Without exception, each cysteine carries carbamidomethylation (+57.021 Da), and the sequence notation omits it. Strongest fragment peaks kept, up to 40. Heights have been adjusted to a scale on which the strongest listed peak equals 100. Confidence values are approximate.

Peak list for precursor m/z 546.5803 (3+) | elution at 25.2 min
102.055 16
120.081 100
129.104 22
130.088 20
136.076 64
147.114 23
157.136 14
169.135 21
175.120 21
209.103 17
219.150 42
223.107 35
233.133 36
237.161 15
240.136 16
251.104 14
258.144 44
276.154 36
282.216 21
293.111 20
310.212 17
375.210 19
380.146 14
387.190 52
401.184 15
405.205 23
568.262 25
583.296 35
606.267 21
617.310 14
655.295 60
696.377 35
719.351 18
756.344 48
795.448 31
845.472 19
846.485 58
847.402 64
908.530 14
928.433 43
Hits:
1. M[+15.9949]LLEYTDTSYEEK: high
Modifications: oxidation on M1; Calculated mass: 1636.7178 Da; Mass error: +0.8 ppm; Backbone bonds with an ion: 6 of 12; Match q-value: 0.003; Order not fixed by the main ion series: M1-D7
Explained peaks: 102.055 (immonium E) | 129.104 (y_1-18) | 130.088 (y_1-17) | 136.076 (immonium Y) | 147.114 (y_1) | 233.133 (a_2) | 258.144 (y_2-18) | 276.154 (y_2) | 310.212 (b_3-64) | 380.146 (internal YTD) | 387.190 (y_3-18) | 405.205 (y_3) | 568.262 (y_4) | 655.295 (y_5) | 756.344 (y_6)

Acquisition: Taxonomy: Oryctolagus cuniculus. The sample: strain: paternal line R; material: seminal plasma; extract: 1D SDS-PAGE gel slices, in-gel trypsin digest. Cleavage enzyme: trypsin. Instrument: TripleTOF 5600.